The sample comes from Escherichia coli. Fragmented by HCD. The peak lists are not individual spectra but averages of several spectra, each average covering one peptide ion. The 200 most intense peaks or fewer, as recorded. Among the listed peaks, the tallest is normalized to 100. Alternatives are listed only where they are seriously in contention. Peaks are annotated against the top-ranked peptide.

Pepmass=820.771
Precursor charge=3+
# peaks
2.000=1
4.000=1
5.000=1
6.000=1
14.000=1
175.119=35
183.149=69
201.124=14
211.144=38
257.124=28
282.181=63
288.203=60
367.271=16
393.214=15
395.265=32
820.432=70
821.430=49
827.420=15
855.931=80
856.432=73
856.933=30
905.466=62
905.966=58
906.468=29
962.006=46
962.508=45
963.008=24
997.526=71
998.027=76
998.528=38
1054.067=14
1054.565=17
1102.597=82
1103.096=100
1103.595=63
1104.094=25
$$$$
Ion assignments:
y1+ +R	175.12
y2+ +I	288.20
y15++	827.42
y16++ +G	855.93
y17++ +V	905.47
y18++ +L	962.01
y19++ +A	997.53
y20++ +I	1054.07
y21++ +P	1102.60
b3+ +AGQ	257.12
internal PI-CO	183.15
internal SL	201.12
internal PI	211.14
internal PIA	282.18
internal PIAL	395.27
y16++ isotope	856.43
y16++ 2nd isotope	856.93
y17++ isotope	905.97
y17++ 2nd isotope	906.47
y18++ isotope	962.51
y18++ 2nd isotope	963.01
y19++ isotope	998.03
y19++ 2nd isotope	998.53
y20++ isotope	1054.57
y21++ isotope	1103.10
y21++ 2nd isotope	1103.60
y21++ 3rd isotope	1104.09
Interpretation: AGQPIALVGSSGGQGRPSLYFEIR [fairly high, 90%]
Monoisotopic mass: 2459.2921 Da; Matched intensity: 90%; Cleavages seen: 9 of 23; Protein's organism: Escherichia coli